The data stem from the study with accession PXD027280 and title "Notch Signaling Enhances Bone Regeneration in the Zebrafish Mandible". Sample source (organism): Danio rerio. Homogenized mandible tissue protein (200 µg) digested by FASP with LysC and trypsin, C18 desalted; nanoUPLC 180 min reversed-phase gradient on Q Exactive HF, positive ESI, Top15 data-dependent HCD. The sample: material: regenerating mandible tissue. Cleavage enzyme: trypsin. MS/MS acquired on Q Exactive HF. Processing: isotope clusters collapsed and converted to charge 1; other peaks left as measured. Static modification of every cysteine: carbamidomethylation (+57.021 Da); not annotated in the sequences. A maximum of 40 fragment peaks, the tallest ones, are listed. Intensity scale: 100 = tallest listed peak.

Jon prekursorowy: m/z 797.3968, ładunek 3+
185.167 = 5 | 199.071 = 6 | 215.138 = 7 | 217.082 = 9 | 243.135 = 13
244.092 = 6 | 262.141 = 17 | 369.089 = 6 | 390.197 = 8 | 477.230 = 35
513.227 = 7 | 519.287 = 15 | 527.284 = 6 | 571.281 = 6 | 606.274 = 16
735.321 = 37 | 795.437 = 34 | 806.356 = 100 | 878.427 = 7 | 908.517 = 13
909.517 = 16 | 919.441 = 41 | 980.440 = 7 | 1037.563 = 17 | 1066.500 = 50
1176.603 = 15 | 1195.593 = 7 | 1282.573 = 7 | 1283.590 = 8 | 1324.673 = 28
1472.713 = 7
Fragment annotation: 262.14 y2 +DK, 390.20 y3 +Q, 477.23 y4 +S, 606.27 y5 +E, 735.32 y6 +E, 806.36 y7 +A, 919.44 y8 +L, 1066.50 y9 +F, 1282.57 y11 +SE, 795.44 b7, 908.52 b8 +L, 1037.56 b9 +E, 1324.67 b12 +ASE, 1195.59 precursor++, 199.07 internal-SE-H2O, 215.14 internal-LE-CO, 217.08 internal-SE, 243.14 internal-LE, 244.09 internal-QD
Top hit: WPSTPLLLEASEFLAEESQDK, probability 99%
PTMs: none; Chemical formula: C108H164N24O37; Calculated mass: 2389.1689 Da; Mass error: -0.1 ppm; Protein's organism: Danio rerio; Precursor neutral mass: 2389.169 Da